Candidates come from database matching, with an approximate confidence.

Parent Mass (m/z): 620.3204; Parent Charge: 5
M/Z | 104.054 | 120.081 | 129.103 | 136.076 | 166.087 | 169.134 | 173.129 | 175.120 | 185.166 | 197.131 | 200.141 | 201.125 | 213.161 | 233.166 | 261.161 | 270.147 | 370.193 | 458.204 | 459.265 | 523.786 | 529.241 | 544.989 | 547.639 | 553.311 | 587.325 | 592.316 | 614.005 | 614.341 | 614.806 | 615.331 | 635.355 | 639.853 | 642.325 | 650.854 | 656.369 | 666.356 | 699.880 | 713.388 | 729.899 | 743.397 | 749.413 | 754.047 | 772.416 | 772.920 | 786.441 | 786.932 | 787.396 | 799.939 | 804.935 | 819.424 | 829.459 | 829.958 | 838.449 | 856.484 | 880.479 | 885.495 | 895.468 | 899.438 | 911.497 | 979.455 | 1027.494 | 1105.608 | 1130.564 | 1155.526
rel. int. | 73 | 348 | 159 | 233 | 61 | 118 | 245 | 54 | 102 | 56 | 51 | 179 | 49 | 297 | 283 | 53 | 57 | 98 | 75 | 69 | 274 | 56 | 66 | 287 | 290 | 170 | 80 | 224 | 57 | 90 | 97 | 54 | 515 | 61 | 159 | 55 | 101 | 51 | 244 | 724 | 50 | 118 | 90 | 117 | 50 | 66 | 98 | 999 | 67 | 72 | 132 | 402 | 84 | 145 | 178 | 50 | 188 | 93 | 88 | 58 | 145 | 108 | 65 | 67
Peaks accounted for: 175.120 y_1, 666.356 y_5, 895.468 y_8, 1105.608 y_10, 553.311 y_10(2+), 819.424 y_23(3+), 458.204 b_4, 529.241 b_5, 642.325 b_6, 370.193 b_7(2+), 838.449 b_8, 1130.564 b_22(2+), 754.047 b_22(3+), 459.265 internal TFPL, 120.081 imm. F, 136.076 imm. Y
Interpretation: REGDALPVSAFSGREDGTFPLGTAAYEKR
Certainty: 90%
Mods: none | Elemental formula: C135H209N39O45 | Mass error: +12.6 ppm | Cleavages seen: 10 of 28 | From protein: Pyruvate:ferredoxin oxidoreductase (DEACI_1060, A0A8S0XVN2) | Location: 649-677 | Taxon: Acididesulfobacillus acetoxydans

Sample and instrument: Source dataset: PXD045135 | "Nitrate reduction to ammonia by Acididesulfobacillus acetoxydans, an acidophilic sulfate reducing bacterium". Material from Acididesulfobacillus acetoxydans was analysed. Sample details: strain: DSM 29876; material: cells; medium: anoxic basal medium with glycerol and yeast extract; time: mid-exponential phase; treatment: sulfate as electron acceptor (20 mM sulfate). Proteolysis was carried out with trypsin. The mass spectrometer used was Orbitrap Exploris 480, with HCD as the fragmentation method.